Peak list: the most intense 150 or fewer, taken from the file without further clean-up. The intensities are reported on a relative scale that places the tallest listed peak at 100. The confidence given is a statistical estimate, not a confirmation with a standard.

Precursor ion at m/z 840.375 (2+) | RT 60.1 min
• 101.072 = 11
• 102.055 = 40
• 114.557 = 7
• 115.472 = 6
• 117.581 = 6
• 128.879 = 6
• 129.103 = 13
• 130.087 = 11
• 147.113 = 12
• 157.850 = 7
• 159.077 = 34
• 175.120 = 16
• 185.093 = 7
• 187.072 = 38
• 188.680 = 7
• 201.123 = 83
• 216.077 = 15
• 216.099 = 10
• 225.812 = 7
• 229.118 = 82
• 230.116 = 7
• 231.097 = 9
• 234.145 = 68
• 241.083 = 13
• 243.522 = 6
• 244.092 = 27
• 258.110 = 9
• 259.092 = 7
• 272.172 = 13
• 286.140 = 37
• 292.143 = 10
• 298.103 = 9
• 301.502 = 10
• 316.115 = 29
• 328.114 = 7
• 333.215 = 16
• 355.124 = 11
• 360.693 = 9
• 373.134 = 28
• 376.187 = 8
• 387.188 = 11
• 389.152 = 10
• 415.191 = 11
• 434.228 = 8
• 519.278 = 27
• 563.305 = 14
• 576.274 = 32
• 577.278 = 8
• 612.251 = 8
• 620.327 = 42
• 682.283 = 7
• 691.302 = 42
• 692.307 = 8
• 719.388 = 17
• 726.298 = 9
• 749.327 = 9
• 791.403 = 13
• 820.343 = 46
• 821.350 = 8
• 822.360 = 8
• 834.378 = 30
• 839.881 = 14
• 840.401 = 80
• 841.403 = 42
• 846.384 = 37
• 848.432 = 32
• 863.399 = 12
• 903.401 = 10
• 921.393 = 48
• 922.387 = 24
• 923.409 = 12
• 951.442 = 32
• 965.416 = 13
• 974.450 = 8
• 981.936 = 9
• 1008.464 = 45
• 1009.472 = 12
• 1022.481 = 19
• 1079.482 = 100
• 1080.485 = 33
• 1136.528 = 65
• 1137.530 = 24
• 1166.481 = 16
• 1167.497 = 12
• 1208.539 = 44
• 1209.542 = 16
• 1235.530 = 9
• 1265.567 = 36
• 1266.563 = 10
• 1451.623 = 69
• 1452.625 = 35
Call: VEGEEGAC[+57.0215]EVTE[+57.0215]VSK
Estimated confidence: strong
Theoretical neutral mass: 1678.7356 Da
Intensity explained: 48%
Backbone bonds with an ion: 12 of 14
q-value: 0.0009
Precursor neutral mass: 1678.735 Da
Residues the ladder does not order: V1-E2, G6-A7
Interpreted peaks:
mz,ion
201.123,a2+
229.118,b2+
1451.623,y13+
234.145,y2+
1136.528,y10+
1008.464,y8+
620.327,y5+
102.055,immonium E
187.072,internal EG
286.140,b3+
1265.567,y11+
1452.625,y13+ 13C
159.077,internal EG-CO
848.432,y7+
316.115,internal EGE
373.134,internal GEEG
519.278,y4+
1137.530,y10+ 13C
719.388,y6+
333.215,y3+
241.083,internal EE-H2O
129.103,y1-H2O+
147.113,y1+
1009.472,y8+ 13C
130.087,y1-NH3+
415.191,b4+
387.188,a4+
1266.563,y11+ 13C
298.103,internal EGE-H2O
231.097,internal EE-CO
258.110,internal EGA
259.092,internal EE

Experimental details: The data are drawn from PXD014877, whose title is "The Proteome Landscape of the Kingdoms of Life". Protein cleavage by trypsin. Acquisition: HCD on Q Exactive.